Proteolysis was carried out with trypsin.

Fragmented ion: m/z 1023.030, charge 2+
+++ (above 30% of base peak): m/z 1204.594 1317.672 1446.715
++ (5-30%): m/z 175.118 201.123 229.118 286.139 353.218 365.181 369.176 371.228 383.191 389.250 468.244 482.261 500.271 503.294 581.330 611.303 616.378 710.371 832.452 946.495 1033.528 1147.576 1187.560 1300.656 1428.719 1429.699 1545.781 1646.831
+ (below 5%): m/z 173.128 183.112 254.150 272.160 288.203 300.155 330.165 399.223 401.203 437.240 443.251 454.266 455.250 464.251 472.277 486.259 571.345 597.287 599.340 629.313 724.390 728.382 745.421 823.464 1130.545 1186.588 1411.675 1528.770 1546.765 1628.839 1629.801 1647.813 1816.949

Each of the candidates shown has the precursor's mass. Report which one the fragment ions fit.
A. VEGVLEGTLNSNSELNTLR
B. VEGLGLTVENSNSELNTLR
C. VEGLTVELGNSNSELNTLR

VEGLTVELGNSNSELNTLR, labeled C. Number of matched b and y ions: 15 for A, 17 for B and 22 for C.

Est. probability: 99%
Fragment annotation: 175.12 = y_1, 201.12 = a_2, 229.12 = b_2, 254.15 = internal-GLT-H2O, 272.16 = internal-GLT, 286.14 = b_3, 288.20 = y_2, 300.16 = internal-EGL, 330.17 = internal-TVE, 371.23 = a_4, 389.25 = y_3, 399.22 = b_4, 401.20 = internal-EGLT, 443.25 = internal-LTVE, 472.28 = a_5, 482.26 = b_5-H2O, 500.27 = b_5, 503.29 = y_4, 571.35 = a_6, 581.33 = b_6-H2O, 599.34 = b_6, 616.38 = y_5, 710.37 = b_7-H2O, 728.38 = b_7, 745.42 = y_6, 823.46 = b_8-H2O, 832.45 = y_7, 946.50 = y_8, 1033.53 = y_9, 1130.55 = y_10-NH3, 1147.58 = y_10, 1186.59 = y_11-H2O, 1187.56 = y_11-NH3, 1204.59 = y_11, 1317.67 = y_12, 1411.68 = b_14-H2O, 1428.72 = y_13-H2O, 1446.72 = y_13, 1528.77 = y_14-NH3, 1545.78 = y_14, 1629.80 = y_15-NH3, 1646.83 = y_15, 1816.95 = y_17